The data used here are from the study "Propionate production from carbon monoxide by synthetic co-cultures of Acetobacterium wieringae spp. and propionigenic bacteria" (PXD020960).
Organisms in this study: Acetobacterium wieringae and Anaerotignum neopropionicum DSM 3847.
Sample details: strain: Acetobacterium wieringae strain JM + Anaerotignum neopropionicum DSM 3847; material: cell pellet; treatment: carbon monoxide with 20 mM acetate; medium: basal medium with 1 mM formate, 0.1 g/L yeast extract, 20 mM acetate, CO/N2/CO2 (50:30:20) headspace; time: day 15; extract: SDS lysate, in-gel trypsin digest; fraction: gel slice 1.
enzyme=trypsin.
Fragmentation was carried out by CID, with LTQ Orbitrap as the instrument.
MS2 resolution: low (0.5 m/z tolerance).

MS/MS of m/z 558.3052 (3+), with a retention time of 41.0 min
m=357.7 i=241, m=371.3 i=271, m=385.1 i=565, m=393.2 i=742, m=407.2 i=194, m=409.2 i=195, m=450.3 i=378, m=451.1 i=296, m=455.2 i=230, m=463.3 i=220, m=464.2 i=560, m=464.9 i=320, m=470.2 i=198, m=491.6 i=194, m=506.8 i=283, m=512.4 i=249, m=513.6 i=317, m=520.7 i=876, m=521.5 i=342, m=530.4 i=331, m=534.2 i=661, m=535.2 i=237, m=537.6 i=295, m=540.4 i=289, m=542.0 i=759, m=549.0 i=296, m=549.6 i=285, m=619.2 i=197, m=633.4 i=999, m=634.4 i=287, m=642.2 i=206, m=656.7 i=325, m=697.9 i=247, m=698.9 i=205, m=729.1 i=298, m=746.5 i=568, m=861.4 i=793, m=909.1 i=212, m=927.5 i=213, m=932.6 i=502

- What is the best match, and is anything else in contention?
  RLDKEVADIVANAMK (0.99)

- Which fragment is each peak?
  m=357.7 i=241 n/a, m=371.3 i=271 b6²⁺, m=385.1 i=565 b3, m=393.2 i=742 n/a, m=407.2 i=194 b7²⁺, m=409.2 i=195 n/a, m=450.3 i=378 n/a, m=451.1 i=296 n/a, m=455.2 i=230 b8-H2O²⁺, m=463.3 i=220 y4, m=464.2 i=560 b8²⁺, m=464.9 i=320 n/a, m=470.2 i=198 n/a, m=491.6 i=194 n/a, m=506.8 i=283 n/a, m=512.4 i=249 n/a, m=513.6 i=317 n/a, m=520.7 i=876 b9²⁺, m=521.5 i=342 n/a, m=530.4 i=331 n/a, m=534.2 i=661 y5, m=535.2 i=237 y5 13C, m=537.6 i=295 n/a, m=540.4 i=289 n/a, m=542.0 i=759 n/a, m=549.0 i=296 n/a, m=549.6 i=285 n/a, m=619.2 i=197 n/a, m=633.4 i=999 y6, m=634.4 i=287 y6 13C, m=642.2 i=206 b5, m=656.7 i=325 n/a, m=697.9 i=247 n/a, m=698.9 i=205 n/a, m=729.1 i=298 n/a, m=746.5 i=568 y7, m=861.4 i=793 y8, m=909.1 i=212 n/a, m=927.5 i=213 b8, m=932.6 i=502 y9